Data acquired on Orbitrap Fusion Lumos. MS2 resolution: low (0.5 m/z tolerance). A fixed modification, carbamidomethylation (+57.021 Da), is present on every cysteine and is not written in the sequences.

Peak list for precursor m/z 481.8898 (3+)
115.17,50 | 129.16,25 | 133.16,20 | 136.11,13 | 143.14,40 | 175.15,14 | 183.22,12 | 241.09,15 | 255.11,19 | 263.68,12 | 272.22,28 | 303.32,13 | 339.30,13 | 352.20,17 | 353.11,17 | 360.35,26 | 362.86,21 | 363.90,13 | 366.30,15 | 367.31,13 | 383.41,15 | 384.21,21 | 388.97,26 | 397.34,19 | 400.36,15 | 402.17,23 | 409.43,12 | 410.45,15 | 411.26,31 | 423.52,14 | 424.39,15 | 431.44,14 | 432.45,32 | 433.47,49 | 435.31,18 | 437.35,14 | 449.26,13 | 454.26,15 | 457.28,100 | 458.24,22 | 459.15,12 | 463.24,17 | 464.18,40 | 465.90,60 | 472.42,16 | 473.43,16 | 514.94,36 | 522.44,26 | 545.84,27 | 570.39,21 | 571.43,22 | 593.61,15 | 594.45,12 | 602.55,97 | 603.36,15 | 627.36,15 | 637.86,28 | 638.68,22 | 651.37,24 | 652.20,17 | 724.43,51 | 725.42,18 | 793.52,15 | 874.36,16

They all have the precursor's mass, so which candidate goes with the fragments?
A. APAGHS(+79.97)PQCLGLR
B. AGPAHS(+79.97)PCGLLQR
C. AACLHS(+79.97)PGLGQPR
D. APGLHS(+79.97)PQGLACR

The peptide is AACLHS(+79.97)PGLGQPR (C). Matched b and y ion counts: 4 for A, 6 for B, 19 for C and 5 for D.

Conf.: 0.99
Peak assignments:
mz,ion
175.15,y1
272.22,y2
457.28,y4
570.39,y5
627.36,y6
724.43,y7
362.86,y7^2
514.94,y9^2
571.43,y10^2
651.37,y11^2
143.14,b2
409.43,b7^2
874.36,b8
465.90,y9-H3PO4^2
602.55,y11-H3PO4^2
637.86,y12-H3PO4^2
360.35,b7-H3PO4^2
115.17,a2
400.36,y3 or b7-H2O^2
449.26,precursor-H3PO4^3
458.24,y4 isotope
725.42,y7 isotope